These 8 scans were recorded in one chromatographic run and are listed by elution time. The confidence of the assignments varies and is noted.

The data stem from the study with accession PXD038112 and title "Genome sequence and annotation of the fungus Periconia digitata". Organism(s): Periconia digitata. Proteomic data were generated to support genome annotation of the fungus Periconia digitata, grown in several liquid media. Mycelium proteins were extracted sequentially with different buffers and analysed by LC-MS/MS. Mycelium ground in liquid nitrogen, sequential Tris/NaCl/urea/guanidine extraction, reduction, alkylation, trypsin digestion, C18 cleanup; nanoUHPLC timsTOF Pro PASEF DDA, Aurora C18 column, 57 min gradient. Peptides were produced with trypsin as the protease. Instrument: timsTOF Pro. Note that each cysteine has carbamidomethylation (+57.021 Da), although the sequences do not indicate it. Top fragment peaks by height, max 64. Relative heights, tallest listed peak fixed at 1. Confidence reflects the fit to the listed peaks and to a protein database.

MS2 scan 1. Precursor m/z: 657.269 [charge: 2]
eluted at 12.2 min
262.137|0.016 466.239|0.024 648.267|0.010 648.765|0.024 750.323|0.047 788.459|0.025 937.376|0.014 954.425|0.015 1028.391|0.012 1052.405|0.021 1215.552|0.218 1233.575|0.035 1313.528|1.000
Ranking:
#1 REPT(ph)PEFDDK, 90%
Molecular formula: C53H81N14O23P
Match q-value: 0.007
Organism: Periconia digitata
Labelled peaks:
262.137|0.016 [y2] 466.239|0.024 [b4-H3PO4] 648.267|0.010 [precursor-H2O^2+] 648.765|0.024 [precursor-NH3^2+] 750.323|0.047 [y6] 788.459|0.025 [?] 937.376|0.014 [b7] 954.425|0.015 [b8-H3PO4] 1028.391|0.012 [y8] 1052.405|0.021 [b8] 1215.552|0.218 [?] 1233.575|0.035 [?] 1313.528|1.000 [precursor]

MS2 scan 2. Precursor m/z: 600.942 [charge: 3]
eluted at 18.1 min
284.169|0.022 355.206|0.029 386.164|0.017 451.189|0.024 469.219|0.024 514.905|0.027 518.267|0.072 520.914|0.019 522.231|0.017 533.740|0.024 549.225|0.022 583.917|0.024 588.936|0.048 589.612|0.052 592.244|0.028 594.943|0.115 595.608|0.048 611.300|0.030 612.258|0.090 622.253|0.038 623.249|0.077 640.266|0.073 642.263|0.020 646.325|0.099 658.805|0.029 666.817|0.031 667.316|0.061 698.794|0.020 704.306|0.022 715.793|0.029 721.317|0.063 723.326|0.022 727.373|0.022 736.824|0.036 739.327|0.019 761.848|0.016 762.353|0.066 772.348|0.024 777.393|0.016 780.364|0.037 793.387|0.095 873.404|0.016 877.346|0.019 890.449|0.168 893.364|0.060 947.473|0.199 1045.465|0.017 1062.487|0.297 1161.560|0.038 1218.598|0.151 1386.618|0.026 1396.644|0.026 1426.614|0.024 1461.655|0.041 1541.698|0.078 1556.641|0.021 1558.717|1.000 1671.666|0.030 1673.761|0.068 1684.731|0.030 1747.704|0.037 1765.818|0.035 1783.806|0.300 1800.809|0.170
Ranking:
#1 QNPENGVDGPFQYAHK, 99%
Molecular formula: C79H113N23O26
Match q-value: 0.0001
Organism: Periconia digitata
Cleavage: one end was not made by the enzyme
Labelled peaks:
284.169|0.022 [y2] 355.206|0.029 [y3] 386.164|0.017 [NGVD internal] 451.189|0.024 [b4-H2O] 469.219|0.024 [?] 514.905|0.027 [?] 518.267|0.072 [y4] 520.914|0.019 [?] 522.231|0.017 [?] 533.740|0.024 [?] 549.225|0.022 [?] 583.917|0.024 [?] 588.936|0.048 [?] 589.612|0.052 [?] 592.244|0.028 [?] 594.943|0.115 [precursor-H2O^3+] 595.608|0.048 [?] 611.300|0.030 [?] 612.258|0.090 [PENGVD internal] 622.253|0.038 [b6-H2O] 623.249|0.077 [b6-NH3] 640.266|0.073 [b6] 642.263|0.020 [?] 646.325|0.099 [y5] 658.805|0.029 [?] 666.817|0.031 [y12^2+] 667.316|0.061 [?] 698.794|0.020 [?] 704.306|0.022 [?] 715.793|0.029 [?] 721.317|0.063 [b7-H2O] 723.326|0.022 [?] 727.373|0.022 [?] 736.824|0.036 [?] 739.327|0.019 [b7] 761.848|0.016 [?] 762.353|0.066 [?] 772.348|0.024 [?] 777.393|0.016 [?] 780.364|0.037 [?] 793.387|0.095 [y6] 873.404|0.016 [y7-NH3] 877.346|0.019 [?] 890.449|0.168 [y7] 893.364|0.060 [b9-H2O] 947.473|0.199 [y8] 1045.465|0.017 [y9-NH3] 1062.487|0.297 [y9] 1161.560|0.038 [y10] 1218.598|0.151 [y11] 1386.618|0.026 [?] 1396.644|0.026 [?] 1426.614|0.024 [?] 1461.655|0.041 [y13] 1541.698|0.078 [y14-NH3] 1556.641|0.021 [?] 1558.717|1.000 [y14] 1671.666|0.030 [?] 1673.761|0.068 [?] 1684.731|0.030 [?] 1747.704|0.037 [?] 1765.818|0.035 [?] 1783.806|0.300 [?] 1800.809|0.170 [precursor]

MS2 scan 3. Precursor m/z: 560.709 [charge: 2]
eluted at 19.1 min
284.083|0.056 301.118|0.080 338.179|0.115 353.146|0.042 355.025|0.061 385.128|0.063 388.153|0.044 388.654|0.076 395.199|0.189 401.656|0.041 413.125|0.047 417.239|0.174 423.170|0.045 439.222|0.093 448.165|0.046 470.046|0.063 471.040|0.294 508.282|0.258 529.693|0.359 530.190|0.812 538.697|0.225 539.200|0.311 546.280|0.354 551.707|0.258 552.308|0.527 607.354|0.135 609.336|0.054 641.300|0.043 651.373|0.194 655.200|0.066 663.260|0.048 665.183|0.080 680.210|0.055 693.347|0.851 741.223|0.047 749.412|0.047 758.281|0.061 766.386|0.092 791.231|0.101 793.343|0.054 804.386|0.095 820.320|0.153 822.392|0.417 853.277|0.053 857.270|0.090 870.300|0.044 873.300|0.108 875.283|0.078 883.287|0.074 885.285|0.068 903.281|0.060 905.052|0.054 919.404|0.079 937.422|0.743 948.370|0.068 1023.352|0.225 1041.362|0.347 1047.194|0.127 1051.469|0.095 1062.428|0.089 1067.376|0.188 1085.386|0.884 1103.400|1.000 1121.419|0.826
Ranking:
#1 EGDDVLTYR with an iron(III) ion in place of three protons (+52.911 Da); the site is not settled, 40%
Labelled peaks:
284.083|0.056 [?] 301.118|0.080 [?] 338.179|0.115 [y2] 353.146|0.042 [?] 355.025|0.061 [?] 385.128|0.063 [?] 388.153|0.044 [?] 388.654|0.076 [?] 395.199|0.189 [?] 401.656|0.041 [?] 413.125|0.047 [?] 417.239|0.174 [?] 423.170|0.045 [?] 439.222|0.093 [y3] 448.165|0.046 [?] 470.046|0.063 [?] 471.040|0.294 [?] 508.282|0.258 [?] 529.693|0.359 [?] 530.190|0.812 [?] 538.697|0.225 [?] 539.200|0.311 [?] 546.280|0.354 [?] 551.707|0.258 [precursor-H2O^2+] 552.308|0.527 [y4] 607.354|0.135 [?] 609.336|0.054 [?] 641.300|0.043 [?] 651.373|0.194 [y5] 655.200|0.066 [?] 663.260|0.048 [?] 665.183|0.080 [?] 680.210|0.055 [?] 693.347|0.851 [?] 741.223|0.047 [?] 749.412|0.047 [?] 758.281|0.061 [?] 766.386|0.092 [y6] 791.231|0.101 [?] 793.343|0.054 [?] 804.386|0.095 [?] 820.320|0.153 [?] 822.392|0.417 [?] 853.277|0.053 [?] 857.270|0.090 [?] 870.300|0.044 [?] 873.300|0.108 [?] 875.283|0.078 [?] 883.287|0.074 [?] 885.285|0.068 [?] 903.281|0.060 [?] 905.052|0.054 [?] 919.404|0.079 [?] 937.422|0.743 [?] 948.370|0.068 [?] 1023.352|0.225 [?] 1041.362|0.347 [?] 1047.194|0.127 [?] 1051.469|0.095 [?] 1062.428|0.089 [?] 1067.376|0.188 [?] 1085.386|0.884 [?] 1103.400|1.000 [?] 1121.419|0.826 [?]

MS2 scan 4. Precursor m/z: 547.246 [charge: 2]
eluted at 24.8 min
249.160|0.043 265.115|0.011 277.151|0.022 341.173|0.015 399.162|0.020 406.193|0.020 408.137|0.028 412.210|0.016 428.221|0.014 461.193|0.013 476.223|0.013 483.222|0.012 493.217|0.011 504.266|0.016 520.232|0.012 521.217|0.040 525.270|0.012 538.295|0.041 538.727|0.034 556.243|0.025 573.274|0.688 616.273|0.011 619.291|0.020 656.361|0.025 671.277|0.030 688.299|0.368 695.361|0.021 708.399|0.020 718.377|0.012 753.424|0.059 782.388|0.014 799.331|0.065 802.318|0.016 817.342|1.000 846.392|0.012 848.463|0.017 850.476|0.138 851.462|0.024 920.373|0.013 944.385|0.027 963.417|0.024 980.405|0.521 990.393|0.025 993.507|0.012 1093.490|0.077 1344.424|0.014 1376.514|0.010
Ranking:
#1 LYEDPWDR, 99%
Molecular formula: C50H68N12O16
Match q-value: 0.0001
Organism: Periconia digitata
Cleavage: one end was not made by the enzyme
Labelled peaks:
249.160|0.043 [a2] 265.115|0.011 [?] 277.151|0.022 [b2] 341.173|0.015 [?] 399.162|0.020 [DPW internal] 406.193|0.020 [b3] 408.137|0.028 [YED internal] 412.210|0.016 [?] 428.221|0.014 [?] 461.193|0.013 [?] 476.223|0.013 [y3] 483.222|0.012 [?] 493.217|0.011 [?] 504.266|0.016 [?] 520.232|0.012 [?] 521.217|0.040 [b4] 525.270|0.012 [?] 538.295|0.041 [?] 538.727|0.034 [precursor-NH3^2+] 556.243|0.025 [y4-NH3] 573.274|0.688 [y4] 616.273|0.011 [?] 619.291|0.020 [?] 656.361|0.025 [?] 671.277|0.030 [y5-NH3] 688.299|0.368 [y5] 695.361|0.021 [?] 708.399|0.020 [?] 718.377|0.012 [?] 753.424|0.059 [?] 782.388|0.014 [?] 799.331|0.065 [y6-H2O] 802.318|0.016 [?] 817.342|1.000 [y6] 846.392|0.012 [?] 848.463|0.017 [?] 850.476|0.138 [?] 851.462|0.024 [?] 920.373|0.013 [?] 944.385|0.027 [?] 963.417|0.024 [?] 980.405|0.521 [y7] 990.393|0.025 [?] 993.507|0.012 [?] 1093.490|0.077 [precursor] 1344.424|0.014 [?] 1376.514|0.010 [?]

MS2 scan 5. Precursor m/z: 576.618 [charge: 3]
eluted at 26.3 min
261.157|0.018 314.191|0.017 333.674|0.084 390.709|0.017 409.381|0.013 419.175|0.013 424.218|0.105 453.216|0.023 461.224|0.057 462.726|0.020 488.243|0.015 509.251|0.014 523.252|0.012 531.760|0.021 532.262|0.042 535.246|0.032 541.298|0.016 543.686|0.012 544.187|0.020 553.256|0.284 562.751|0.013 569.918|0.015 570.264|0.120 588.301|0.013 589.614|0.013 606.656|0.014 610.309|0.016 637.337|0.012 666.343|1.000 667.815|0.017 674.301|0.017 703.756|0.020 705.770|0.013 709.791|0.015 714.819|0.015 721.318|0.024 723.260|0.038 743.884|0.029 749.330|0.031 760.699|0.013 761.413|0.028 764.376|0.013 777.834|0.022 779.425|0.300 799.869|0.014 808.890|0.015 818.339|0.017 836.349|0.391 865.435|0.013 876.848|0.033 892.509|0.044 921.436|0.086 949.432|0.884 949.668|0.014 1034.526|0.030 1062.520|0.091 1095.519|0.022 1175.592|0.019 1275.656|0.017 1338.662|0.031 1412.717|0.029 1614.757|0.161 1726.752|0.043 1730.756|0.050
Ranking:
#1 LSDHPGGGDLILEYGGK, 99%
Molecular formula: C76H118N20O26
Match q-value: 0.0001
Organism: Periconia digitata
Cleavage: one end was not made by the enzyme
Labelled peaks:
261.157|0.018 [y3] 314.191|0.017 [?] 333.674|0.084 [y6^2+] 390.709|0.017 [?] 409.381|0.013 [?] 419.175|0.013 [?] 424.218|0.105 [y4] 453.216|0.023 [b4] 461.224|0.057 [?] 462.726|0.020 [?] 488.243|0.015 [?] 509.251|0.014 [?] 523.252|0.012 [?] 531.760|0.021 [b11^2+] 532.262|0.042 [b5-H2O] 535.246|0.032 [y5-H2O] 541.298|0.016 [?] 543.686|0.012 [?] 544.187|0.020 [?] 553.256|0.284 [y5] 562.751|0.013 [?] 569.918|0.015 [?] 570.264|0.120 [?] 588.301|0.013 [b12^2+] 589.614|0.013 [?] 606.656|0.014 [?] 610.309|0.016 [?] 637.337|0.012 [?] 666.343|1.000 [y6] 667.815|0.017 [?] 674.301|0.017 [?] 703.756|0.020 [?] 705.770|0.013 [?] 709.791|0.015 [?] 714.819|0.015 [?] 721.318|0.024 [b8] 723.260|0.038 [?] 743.884|0.029 [?] 749.330|0.031 [?] 760.699|0.013 [?] 761.413|0.028 [y7-H2O] 764.376|0.013 [y15^2+] 777.834|0.022 [?] 779.425|0.300 [y7] 799.869|0.014 [?] 808.890|0.015 [?] 818.339|0.017 [b9-H2O] 836.349|0.391 [b9] 865.435|0.013 [?] 876.848|0.033 [?] 892.509|0.044 [y8] 921.436|0.086 [a10] 949.432|0.884 [b10] 949.668|0.014 [?] 1034.526|0.030 [a11] 1062.520|0.091 [b11] 1095.519|0.022 [?] 1175.592|0.019 [b12] 1275.656|0.017 [y13] 1338.662|0.031 [?] 1412.717|0.029 [y14] 1614.757|0.161 [y16] 1726.752|0.043 [?] 1730.756|0.050 [?]

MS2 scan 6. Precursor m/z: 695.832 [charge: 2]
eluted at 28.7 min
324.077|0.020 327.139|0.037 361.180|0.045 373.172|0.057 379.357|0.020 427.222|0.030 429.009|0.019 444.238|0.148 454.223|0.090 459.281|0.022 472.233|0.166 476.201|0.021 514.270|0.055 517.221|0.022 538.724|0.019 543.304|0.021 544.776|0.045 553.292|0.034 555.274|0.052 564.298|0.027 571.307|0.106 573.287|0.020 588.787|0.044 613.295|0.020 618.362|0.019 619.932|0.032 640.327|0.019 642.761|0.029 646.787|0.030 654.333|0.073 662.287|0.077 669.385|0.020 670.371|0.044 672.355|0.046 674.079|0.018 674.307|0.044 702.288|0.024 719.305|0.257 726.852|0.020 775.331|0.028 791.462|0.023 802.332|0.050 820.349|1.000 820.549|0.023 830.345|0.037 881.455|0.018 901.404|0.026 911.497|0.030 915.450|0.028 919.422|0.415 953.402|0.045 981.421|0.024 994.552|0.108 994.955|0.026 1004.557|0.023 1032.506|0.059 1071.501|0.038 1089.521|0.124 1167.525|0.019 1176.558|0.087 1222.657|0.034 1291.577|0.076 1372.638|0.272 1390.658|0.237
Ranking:
#1 VDSGLVTGWDDAR, 99%
Molecular formula: C59H91N17O22
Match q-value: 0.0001
Organism: Periconia digitata
Cleavage: one end was not made by the enzyme
Labelled peaks:
324.077|0.020 [?] 327.139|0.037 [?] 361.180|0.045 [y3] 373.172|0.057 [DSGL internal] 379.357|0.020 [?] 427.222|0.030 [?] 429.009|0.019 [?] 444.238|0.148 [?] 454.223|0.090 [b5-H2O] 459.281|0.022 [?] 472.233|0.166 [b5] 476.201|0.021 [y4] 514.270|0.055 [?] 517.221|0.022 [?] 538.724|0.019 [?] 543.304|0.021 [?] 544.776|0.045 [?] 553.292|0.034 [b6-H2O] 555.274|0.052 [?] 564.298|0.027 [?] 571.307|0.106 [b6] 573.287|0.020 [?] 588.787|0.044 [y11^2+] 613.295|0.020 [?] 618.362|0.019 [?] 619.932|0.032 [?] 640.327|0.019 [?] 642.761|0.029 [?] 646.787|0.030 [?] 654.333|0.073 [b7-H2O] 662.287|0.077 [y5] 669.385|0.020 [?] 670.371|0.044 [?] 672.355|0.046 [b7] 674.079|0.018 [?] 674.307|0.044 [?] 702.288|0.024 [y6-NH3] 719.305|0.257 [y6] 726.852|0.020 [?] 775.331|0.028 [?] 791.462|0.023 [?] 802.332|0.050 [y7-H2O] 820.349|1.000 [y7] 820.549|0.023 [?] 830.345|0.037 [?] 881.455|0.018 [?] 901.404|0.026 [y8-H2O] 911.497|0.030 [?] 915.450|0.028 [b9] 919.422|0.415 [y8] 953.402|0.045 [?] 981.421|0.024 [?] 994.552|0.108 [?] 994.955|0.026 [?] 1004.557|0.023 [?] 1032.506|0.059 [y9] 1071.501|0.038 [y10-H2O] 1089.521|0.124 [y10] 1167.525|0.019 [?] 1176.558|0.087 [y11] 1222.657|0.034 [?] 1291.577|0.076 [y12] 1372.638|0.272 [?] 1390.658|0.237 [precursor]

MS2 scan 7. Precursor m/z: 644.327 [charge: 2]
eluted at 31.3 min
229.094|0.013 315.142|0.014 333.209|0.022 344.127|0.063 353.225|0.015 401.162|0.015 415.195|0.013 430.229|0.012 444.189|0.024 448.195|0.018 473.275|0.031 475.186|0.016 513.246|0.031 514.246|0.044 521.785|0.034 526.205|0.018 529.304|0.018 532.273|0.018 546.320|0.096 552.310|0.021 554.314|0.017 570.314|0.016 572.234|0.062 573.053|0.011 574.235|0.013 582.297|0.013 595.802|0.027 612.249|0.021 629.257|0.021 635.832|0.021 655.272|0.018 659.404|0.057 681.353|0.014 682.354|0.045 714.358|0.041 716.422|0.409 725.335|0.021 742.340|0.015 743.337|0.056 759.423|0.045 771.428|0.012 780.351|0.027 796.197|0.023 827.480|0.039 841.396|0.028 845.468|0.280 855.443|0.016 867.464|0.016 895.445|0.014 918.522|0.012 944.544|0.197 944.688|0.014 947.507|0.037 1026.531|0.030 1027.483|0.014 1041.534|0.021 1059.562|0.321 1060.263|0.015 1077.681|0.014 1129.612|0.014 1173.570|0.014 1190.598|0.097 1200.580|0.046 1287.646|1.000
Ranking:
#1 PMDVEGIVNSVK, 99%
Molecular formula: C55H94N14O19S
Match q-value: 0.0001
Organism: Periconia digitata
Labelled peaks:
229.094|0.013 [?] 315.142|0.014 [?] 333.209|0.022 [y3] 344.127|0.063 [b3] 353.225|0.015 [?] 401.162|0.015 [DVEG internal] 415.195|0.013 [?] 430.229|0.012 [y4-NH3] 444.189|0.024 [?] 448.195|0.018 [?] 473.275|0.031 [?] 475.186|0.016 [MDVE internal] 513.246|0.031 [?] 514.246|0.044 [?] 521.785|0.034 [?] 526.205|0.018 [?] 529.304|0.018 [?] 532.273|0.018 [?] 546.320|0.096 [y5] 552.310|0.021 [?] 554.314|0.017 [?] 570.314|0.016 [?] 572.234|0.062 [b5] 573.053|0.011 [?] 574.235|0.013 [?] 582.297|0.013 [?] 595.802|0.027 [y11^2+] 612.249|0.021 [?] 629.257|0.021 [b6] 635.832|0.021 [?] 655.272|0.018 [?] 659.404|0.057 [y6] 681.353|0.014 [?] 682.354|0.045 [?] 714.358|0.041 [?] 716.422|0.409 [y7] 725.335|0.021 [?] 742.340|0.015 [b7] 743.337|0.056 [?] 759.423|0.045 [?] 771.428|0.012 [?] 780.351|0.027 [?] 796.197|0.023 [?] 827.480|0.039 [?] 841.396|0.028 [b8] 845.468|0.280 [y8] 855.443|0.016 [?] 867.464|0.016 [?] 895.445|0.014 [?] 918.522|0.012 [?] 944.544|0.197 [y9] 944.688|0.014 [?] 947.507|0.037 [?] 1026.531|0.030 [?] 1027.483|0.014 [?] 1041.534|0.021 [y10-H2O] 1059.562|0.321 [y10] 1060.263|0.015 [?] 1077.681|0.014 [?] 1129.612|0.014 [?] 1173.570|0.014 [y11-NH3] 1190.598|0.097 [y11] 1200.580|0.046 [?] 1287.646|1.000 [precursor]

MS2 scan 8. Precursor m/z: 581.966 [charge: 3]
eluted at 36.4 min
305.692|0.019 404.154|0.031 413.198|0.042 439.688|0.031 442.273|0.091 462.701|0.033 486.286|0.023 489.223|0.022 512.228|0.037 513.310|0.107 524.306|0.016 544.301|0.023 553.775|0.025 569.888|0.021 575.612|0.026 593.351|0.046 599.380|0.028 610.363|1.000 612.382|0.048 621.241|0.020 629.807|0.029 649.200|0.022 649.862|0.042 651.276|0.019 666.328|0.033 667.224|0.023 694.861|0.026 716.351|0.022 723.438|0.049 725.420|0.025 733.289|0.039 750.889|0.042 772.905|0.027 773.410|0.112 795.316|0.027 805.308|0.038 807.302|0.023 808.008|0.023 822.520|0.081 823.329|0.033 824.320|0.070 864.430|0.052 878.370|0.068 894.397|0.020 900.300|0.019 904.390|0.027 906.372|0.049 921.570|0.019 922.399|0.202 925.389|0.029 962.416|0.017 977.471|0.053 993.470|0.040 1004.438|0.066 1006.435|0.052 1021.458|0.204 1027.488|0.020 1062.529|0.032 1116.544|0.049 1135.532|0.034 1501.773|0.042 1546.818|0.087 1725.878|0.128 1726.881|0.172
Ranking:
#1 QALTGADIVVIPAGIPR with an iron(III) ion in place of three protons (+52.911 Da); the site is not settled, 90%
Organism: Periconia digitata
Labelled peaks:
305.692|0.019 [y6^2+] 404.154|0.031 [?] 413.198|0.042 [?] 439.688|0.031 [?] 442.273|0.091 [y4] 462.701|0.033 [?] 486.286|0.023 [?] 489.223|0.022 [?] 512.228|0.037 [?] 513.310|0.107 [y5] 524.306|0.016 [?] 544.301|0.023 [?] 553.775|0.025 [?] 569.888|0.021 [?] 575.612|0.026 [?] 593.351|0.046 [y6-NH3] 599.380|0.028 [?] 610.363|1.000 [y6] 612.382|0.048 [?] 621.241|0.020 [?] 629.807|0.029 [?] 649.200|0.022 [?] 649.862|0.042 [?] 651.276|0.019 [?] 666.328|0.033 [?] 667.224|0.023 [?] 694.861|0.026 [?] 716.351|0.022 [y14^2+] 723.438|0.049 [y7] 725.420|0.025 [?] 733.289|0.039 [?] 750.889|0.042 [?] 772.905|0.027 [y15^2+] 773.410|0.112 [?] 795.316|0.027 [a8] 805.308|0.038 [b8-H2O] 807.302|0.023 [?] 808.008|0.023 [?] 822.520|0.081 [y8] 823.329|0.033 [b8] 824.320|0.070 [?] 864.430|0.052 [?] 878.370|0.068 [?] 894.397|0.020 [?] 900.300|0.019 [?] 904.390|0.027 [b9-H2O] 906.372|0.049 [?] 921.570|0.019 [y9] 922.399|0.202 [b9] 925.389|0.029 [?] 962.416|0.017 [?] 977.471|0.053 [?] 993.470|0.040 [?] 1004.438|0.066 [b10-NH3] 1006.435|0.052 [?] 1021.458|0.204 [b10] 1027.488|0.020 [?] 1062.529|0.032 [?] 1116.544|0.049 [b11-H2O] 1135.532|0.034 [?] 1501.773|0.042 [?] 1546.818|0.087 [?] 1725.878|0.128 [?] 1726.881|0.172 [?]